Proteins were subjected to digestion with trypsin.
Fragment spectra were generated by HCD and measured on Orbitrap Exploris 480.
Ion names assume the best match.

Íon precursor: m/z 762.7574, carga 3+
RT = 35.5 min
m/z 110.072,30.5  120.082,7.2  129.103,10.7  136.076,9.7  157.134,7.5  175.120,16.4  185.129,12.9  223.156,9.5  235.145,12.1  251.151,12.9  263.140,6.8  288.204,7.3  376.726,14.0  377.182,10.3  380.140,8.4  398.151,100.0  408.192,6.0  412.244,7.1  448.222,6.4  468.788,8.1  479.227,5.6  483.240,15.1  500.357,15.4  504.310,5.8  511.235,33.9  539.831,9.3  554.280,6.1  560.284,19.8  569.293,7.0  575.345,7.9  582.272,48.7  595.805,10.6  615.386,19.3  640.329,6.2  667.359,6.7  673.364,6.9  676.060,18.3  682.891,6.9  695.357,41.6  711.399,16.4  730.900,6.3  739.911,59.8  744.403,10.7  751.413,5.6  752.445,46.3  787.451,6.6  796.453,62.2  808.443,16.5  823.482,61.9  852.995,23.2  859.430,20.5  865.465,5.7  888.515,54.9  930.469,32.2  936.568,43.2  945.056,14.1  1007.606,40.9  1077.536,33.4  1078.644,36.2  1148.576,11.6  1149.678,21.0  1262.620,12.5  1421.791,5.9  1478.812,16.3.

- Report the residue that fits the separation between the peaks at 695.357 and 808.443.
  Difference 113.086, in line with leucine or isoleucine (L/I) (residue mass 113.084).

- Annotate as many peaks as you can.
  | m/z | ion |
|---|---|
| 175.120 | y1 +R |
| 288.204 | y2 +L |
| 500.357 | y4 +LV |
| 615.386 | y5 +D |
| 752.445 | y6 +H |
| 376.726 | y6^2 |
| 823.482 | y7 +A |
| 412.244 | y7^2 |
| 936.568 | y8 +L |
| 468.788 | y8^2 |
| 1007.606 | y9 +A |
| 504.310 | y9^2 |
| 1078.644 | y10 +A |
| 1149.678 | y11 +A |
| 575.345 | y11^2 |
| 682.891 | y14^2 +GGT |
| 1421.791 | y15 +G |
| 711.399 | y15^2 |
| 1478.812 | y16 +G |
| 739.911 | y16^2 |
| 796.453 | y17^2 +I |
| 852.995 | y18^2 +I |
| 888.515 | y19^2 +A |
| 945.056 | y20^2 +I |
| 676.060 | y21^3 +H |
| 398.151 | b3 +MEH |
| 511.235 | b4 +I |
| 582.272 | b5 +A |
| 695.357 | b6 +I |
| 808.443 | b7 +I |
| 865.465 | b8 +G |
| 569.293 | b12^2 |
| 640.329 | b14^2 +AA |
| 730.900 | y16-H2O^2 |
| 787.451 | y17-H2O^2 |
| 380.140 | b3-H2O |
| 560.284 | b12-H2O^2 |
| 595.805 | b13-H2O^2 |
| 483.240 | a4 |
| 554.280 | a5 |
| 667.359 | a6 |
| 157.134 | IA-CO internal |
| 185.129 | IA internal |
| 223.156 | HI-CO internal |
| 251.151 | HI internal |
| 110.072 | immonium H |

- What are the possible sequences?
  MEHIAIIGGGGTAAALAHDLVLR (confidence 0.99)
Probable second peptide in the scan: VYNAFADAIENAAR, 2+, precursor 762.88. Ions: b2 263.140, b3 377.182, b4 448.222, y6 673.364, y7 744.403, y8 859.430, y9 930.469, y10 1077.536, y11 1148.576, y12 1262.620